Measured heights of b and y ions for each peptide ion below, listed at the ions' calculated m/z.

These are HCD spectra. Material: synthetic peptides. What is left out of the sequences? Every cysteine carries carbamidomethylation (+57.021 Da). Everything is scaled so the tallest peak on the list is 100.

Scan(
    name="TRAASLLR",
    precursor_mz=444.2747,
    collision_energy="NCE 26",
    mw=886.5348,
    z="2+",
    data={
    175.119: (100, "y1"),
    630.393: (96, "y6"),
    713.430: (79, "b7"),
    600.346: (60, "b6"),
    488.319: (25, "y4"),
    559.356: (21, "y5"),
    258.156: (16, "b2"),
    393.751: (13, "y7(2+)"),
    487.262: (9, "b5"),
    357.219: (6, "b7(2+)"),
    329.193: (5, "b3"),
    401.287: (4, "y3"),
    288.203: (3, "y2"),
    300.677: (3, "b6(2+)"),
    400.230: (2, "b4")
}
)

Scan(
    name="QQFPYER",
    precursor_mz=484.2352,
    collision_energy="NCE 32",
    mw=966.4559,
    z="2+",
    data={
    564.278: (100, "y4"),
    711.346: (57, "y5"),
    282.642: (31, "y4(2+)"),
    467.225: (21, "y3"),
    175.119: (17, "y1"),
    257.124: (7, "b2"),
    304.162: (6, "y2"),
    356.177: (4, "y5(2+)"),
    839.405: (4, "y6"),
    404.193: (2, "b3")
}
)

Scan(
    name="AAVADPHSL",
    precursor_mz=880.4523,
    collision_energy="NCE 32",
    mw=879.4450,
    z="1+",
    data={
    453.246: (100, "y4"),
    356.193: (30, "y3"),
    662.326: (10, "b7"),
    749.358: (9, "b8"),
    639.310: (8, "y6"),
    568.273: (6, "y5"),
    242.150: (5, "b3"),
    428.214: (5, "b5"),
    525.267: (4, "b6")
}
)

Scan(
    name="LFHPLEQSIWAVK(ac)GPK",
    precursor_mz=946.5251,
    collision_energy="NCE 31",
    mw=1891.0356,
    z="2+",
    data={
    398.219: (100, "b3"),
    1494.832: (98, "y13"),
    816.449: (28, "y14(2+)"),
    827.477: (25, "y7"),
    471.293: (24, "y4"),
    301.187: (22, "y3"),
    1284.695: (19, "y11"),
    641.398: (18, "y6"),
    1155.652: (17, "y10"),
    570.361: (9, "y5"),
    1027.594: (9, "y9"),
    244.166: (7, "y2"),
    952.489: (7, "b8"),
    1065.573: (6, "b9"),
    1397.779: (6, "y12"),
    1322.689: (5, "b11"),
    1421.758: (5, "b12"),
    147.113: (4, "y1")
}
)

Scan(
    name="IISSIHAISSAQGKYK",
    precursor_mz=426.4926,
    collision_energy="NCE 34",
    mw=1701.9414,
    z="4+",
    data={
    495.293: (100, "y4"),
    868.452: (70, "y8"),
    310.176: (68, "y2"),
    595.320: (62, "y11(2+)"),
    623.351: (47, "y5"),
    1052.573: (40, "y10"),
    738.894: (39, "y14(2+)"),
    147.113: (38, "y1"),
    694.388: (38, "y6"),
    981.536: (38, "y9"),
    397.216: (35, "y11(3+)"),
    781.420: (30, "y7"),
    227.175: (27, "b2"),
    695.378: (24, "y13(2+)"),
    391.214: (18, "y7(2+)"),
    438.271: (17, "y3"),
    434.730: (10, "y8(2+)"),
    526.790: (9, "y10(2+)"),
    312.179: (8, "y5(2+)"),
    347.698: (8, "y6(2+)"),
    1189.632: (8, "y11"),
    651.862: (7, "y12(2+)"),
    248.150: (5, "y4(2+)"),
    463.921: (5, "y13(3+)"),
    492.932: (5, "y14(3+)"),
    491.272: (4, "y9(2+)")
}
)

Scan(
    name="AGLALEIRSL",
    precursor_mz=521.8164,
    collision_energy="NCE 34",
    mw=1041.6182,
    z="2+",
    data={
    730.446: (100, "y6"),
    242.150: (96, "b3"),
    801.483: (92, "y7"),
    617.362: (88, "y5"),
    488.319: (65, "y4"),
    313.187: (33, "b4"),
    375.235: (18, "y3"),
    971.588: (6, "y9"),
    129.066: (5, "b2"),
    219.134: (4, "y2"),
    365.727: (4, "y6(2+)"),
    914.567: (4, "y8"),
    426.271: (3, "b5"),
    824.499: (3, "b8"),
    132.102: (2, "y1"),
    456.269: (2, "b9(2+)"),
    555.314: (2, "b6")
}
)

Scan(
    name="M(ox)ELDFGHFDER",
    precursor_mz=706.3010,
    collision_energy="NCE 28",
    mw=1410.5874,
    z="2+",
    data={
    304.162: (100, "y2"),
    1022.433: (57, "y8"),
    760.337: (52, "y6"),
    907.406: (49, "y7"),
    277.085: (39, "b2"),
    390.169: (32, "b3"),
    1135.517: (31, "y9"),
    1108.440: (30, "b9"),
    568.262: (28, "y9(2+)"),
    505.196: (26, "b4"),
    566.257: (23, "y4"),
    703.316: (20, "y5"),
    175.119: (15, "y1"),
    419.188: (13, "y3"),
    454.206: (12, "y7(2+)"),
    846.345: (9, "b7"),
    511.720: (8, "y8(2+)"),
    652.265: (6, "b5"),
    1264.559: (5, "y10"),
    632.783: (4, "y10(2+)"),
    352.162: (3, "y5(2+)"),
    709.286: (3, "b6"),
    993.413: (3, "b8"),
    1237.483: (3, "b10"),
    380.672: (2, "y6(2+)")
}
)